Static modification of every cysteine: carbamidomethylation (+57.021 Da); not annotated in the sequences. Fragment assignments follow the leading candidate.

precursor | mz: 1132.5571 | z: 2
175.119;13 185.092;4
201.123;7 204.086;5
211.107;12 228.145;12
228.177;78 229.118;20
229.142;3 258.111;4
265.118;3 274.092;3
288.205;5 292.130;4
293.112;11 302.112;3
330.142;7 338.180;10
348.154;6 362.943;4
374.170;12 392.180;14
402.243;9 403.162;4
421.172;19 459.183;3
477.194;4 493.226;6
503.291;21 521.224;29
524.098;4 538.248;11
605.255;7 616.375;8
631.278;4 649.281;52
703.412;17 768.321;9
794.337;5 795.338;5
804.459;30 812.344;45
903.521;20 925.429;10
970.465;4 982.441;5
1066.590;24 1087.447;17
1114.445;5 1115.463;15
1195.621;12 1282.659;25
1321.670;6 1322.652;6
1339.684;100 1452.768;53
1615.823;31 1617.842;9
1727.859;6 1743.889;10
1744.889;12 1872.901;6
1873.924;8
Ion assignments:
- y1 +R, 175.119
- y2 +L, 288.205
- y3 +N, 402.243
- y4 +T, 503.291
- y5 +I, 616.375
- y6 +S, 703.412
- y7 +T, 804.459
- y8 +V, 903.521
- y9 +Y, 1066.590
- y10 +E, 1195.621
- y11 +S, 1282.659
- y12 +G, 1339.684
- y13 +L, 1452.768
- y14 +Y, 1615.823
- y15 +Q, 1743.889
- b2 +(+26)-TT, 229.118
- b3 +Y, 392.180
- b4 +E, 521.224
- b5 +Q, 649.281
- b6 +Y, 812.344
- b7 +L, 925.429
- b8 +G, 982.441
- y12-H2O, 1321.670
- y12-NH3, 1322.652
- b2-H2O, 211.107
- b3-H2O, 374.170
- b5-H2O, 631.278
- b6-H2O, 794.337
- a2, 201.123
- a4, 493.226
- internal TY, 265.118
- internal QY, 292.130
- internal YE, 293.112
- internal YEQ-H2O, 403.162
- internal YEQ, 421.172
- b6-H2O 13C, 795.338
- y15 13C, 1744.889
ID: (+26)-TTYEQYLGSEYVTSITNLR [90%]
Modified residues: an acetaldehyde adduct on the N-terminus
Calculated mass: 2263.1008 Da
Precursor mass error: -0.5 ppm
Backbone bonds with an ion: 17 of 18
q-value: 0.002
Protein match: Lactotransferrin (LTF, O77811)
Protein's organism: Equus caballus
Observed mass: 2263.100 Da
Residues whose order the peaks leave open: T1-T2

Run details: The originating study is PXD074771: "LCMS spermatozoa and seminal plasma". The sample material stems from Equus caballus. Sample conditions: material: spermatozoa (semen pellet). Protease used: trypsin. Fragmentation: HCD; instrument: Q Exactive HF.